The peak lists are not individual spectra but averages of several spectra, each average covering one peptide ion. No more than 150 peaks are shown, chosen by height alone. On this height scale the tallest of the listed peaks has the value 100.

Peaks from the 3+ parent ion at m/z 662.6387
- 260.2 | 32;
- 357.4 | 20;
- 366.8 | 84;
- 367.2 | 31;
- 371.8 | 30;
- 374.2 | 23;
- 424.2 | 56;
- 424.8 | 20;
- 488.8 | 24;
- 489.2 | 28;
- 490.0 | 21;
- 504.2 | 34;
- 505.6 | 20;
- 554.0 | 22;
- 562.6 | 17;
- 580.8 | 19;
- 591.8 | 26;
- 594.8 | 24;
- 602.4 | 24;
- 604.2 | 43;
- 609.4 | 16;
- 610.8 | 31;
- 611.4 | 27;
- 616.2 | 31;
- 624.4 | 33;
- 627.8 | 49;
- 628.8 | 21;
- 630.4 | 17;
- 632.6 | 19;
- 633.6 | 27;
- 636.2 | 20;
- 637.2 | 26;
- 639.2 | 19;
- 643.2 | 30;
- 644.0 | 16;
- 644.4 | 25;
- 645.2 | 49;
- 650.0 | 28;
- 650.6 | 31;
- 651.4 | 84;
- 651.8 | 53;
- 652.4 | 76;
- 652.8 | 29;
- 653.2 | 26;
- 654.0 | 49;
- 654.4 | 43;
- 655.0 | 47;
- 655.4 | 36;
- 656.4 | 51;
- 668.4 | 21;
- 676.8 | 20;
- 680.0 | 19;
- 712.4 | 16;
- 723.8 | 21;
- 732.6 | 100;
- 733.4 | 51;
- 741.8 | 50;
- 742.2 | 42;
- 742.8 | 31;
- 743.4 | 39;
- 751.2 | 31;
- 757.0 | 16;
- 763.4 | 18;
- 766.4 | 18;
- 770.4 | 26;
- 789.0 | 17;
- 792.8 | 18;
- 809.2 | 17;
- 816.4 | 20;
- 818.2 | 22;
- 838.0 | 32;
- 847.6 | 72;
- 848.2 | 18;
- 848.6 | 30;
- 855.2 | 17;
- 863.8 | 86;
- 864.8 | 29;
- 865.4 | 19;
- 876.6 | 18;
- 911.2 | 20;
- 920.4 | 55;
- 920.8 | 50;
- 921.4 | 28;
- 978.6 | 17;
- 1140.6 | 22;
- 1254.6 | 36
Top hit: FDQLFDDEEDPFEVLK, high, 99%
Mods: none
Theoretical neutral mass: 1984.8942 Da
Backbone bonds with an ion: 8 of 15
Residues whose order the peaks leave open: F1-L4, D7-E8, P11-V14
Annotation: 260.2 -> y2; 366.8 -> y6 2+; 374.2 -> b3-NH3; 489.2 -> y8 2+; 610.8 -> y10 2+; 627.8 -> b10 2+; 651.4 -> b5; 668.4 -> y11 2+; 732.6 -> y6; 733.4 -> y6 isotope; 741.8 -> y12 2+; 766.4 -> b6; 847.6 -> y7; 855.2 -> b14-H2O 2+; 863.8 -> b14 2+; 920.8 -> b15 2+; 1254.6 -> b10

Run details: In terms of species, the sample is from Danio rerio. The fragmentation method was CID. Fragment m/z values are accurate only to about 0.5.